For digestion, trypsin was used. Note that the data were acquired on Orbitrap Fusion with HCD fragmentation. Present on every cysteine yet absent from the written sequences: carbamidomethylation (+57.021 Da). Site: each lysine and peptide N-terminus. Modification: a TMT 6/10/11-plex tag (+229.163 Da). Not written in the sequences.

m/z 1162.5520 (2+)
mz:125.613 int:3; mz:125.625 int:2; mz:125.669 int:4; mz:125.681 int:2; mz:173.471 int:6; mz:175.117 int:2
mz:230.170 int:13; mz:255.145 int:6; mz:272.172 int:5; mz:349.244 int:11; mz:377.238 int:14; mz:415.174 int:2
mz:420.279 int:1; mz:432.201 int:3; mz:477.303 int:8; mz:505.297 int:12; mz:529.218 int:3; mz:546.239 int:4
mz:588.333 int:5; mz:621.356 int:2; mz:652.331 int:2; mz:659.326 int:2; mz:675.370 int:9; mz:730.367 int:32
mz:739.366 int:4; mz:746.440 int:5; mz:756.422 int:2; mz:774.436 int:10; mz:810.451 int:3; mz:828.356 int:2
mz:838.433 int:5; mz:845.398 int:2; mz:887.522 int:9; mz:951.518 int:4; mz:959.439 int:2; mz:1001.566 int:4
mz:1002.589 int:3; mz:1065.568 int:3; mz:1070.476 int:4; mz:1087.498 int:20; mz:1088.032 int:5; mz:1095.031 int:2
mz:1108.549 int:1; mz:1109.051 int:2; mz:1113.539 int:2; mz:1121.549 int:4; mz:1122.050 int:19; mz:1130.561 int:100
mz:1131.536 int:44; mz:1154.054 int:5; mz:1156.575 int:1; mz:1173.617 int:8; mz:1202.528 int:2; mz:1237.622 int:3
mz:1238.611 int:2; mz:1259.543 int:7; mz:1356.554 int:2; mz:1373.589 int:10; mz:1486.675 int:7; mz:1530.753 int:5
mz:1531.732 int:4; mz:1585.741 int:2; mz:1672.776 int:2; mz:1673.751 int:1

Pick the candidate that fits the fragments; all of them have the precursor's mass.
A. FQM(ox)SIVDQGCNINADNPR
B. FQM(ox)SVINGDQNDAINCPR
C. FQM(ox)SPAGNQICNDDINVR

Option B. Matched b and y ion counts: 10 for A, 23 for B and 8 for C.

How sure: firm
Assignments: 1130.561: parent-CH4SO(2+), 730.367: y6, 1087.498: y9, 377.238: b1, 230.170: tag ion, 505.297: b2, 349.244: a1, 774.436: b5-CH4SO, 1373.589: y12, 887.522: b6-CH4SO, 675.370: b4-CH4SO, 477.303: a2, 1173.617: b9-CH4SO, 1259.543: y11, 1486.675: y13, 255.145: y2-NH3, 588.333: b3-CH4SO, 838.433: b5, 1154.054: parent-NH3(2+), 272.172: y2, 1001.566: b7-CH4SO, 951.518: b6, 739.366: b4, 546.239: y4, 1070.476: y9-NH3, 1237.622: b9, 432.201: y3, 1065.568: b7, 529.218: y4-NH3, 652.331: b3, 1585.741: y14, 415.174: y3-NH3, 659.326: y5, 1202.528: y10, 959.439: y8, 845.398: y7, 1356.554: y12-NH3, 175.117: y1, 1672.776: y15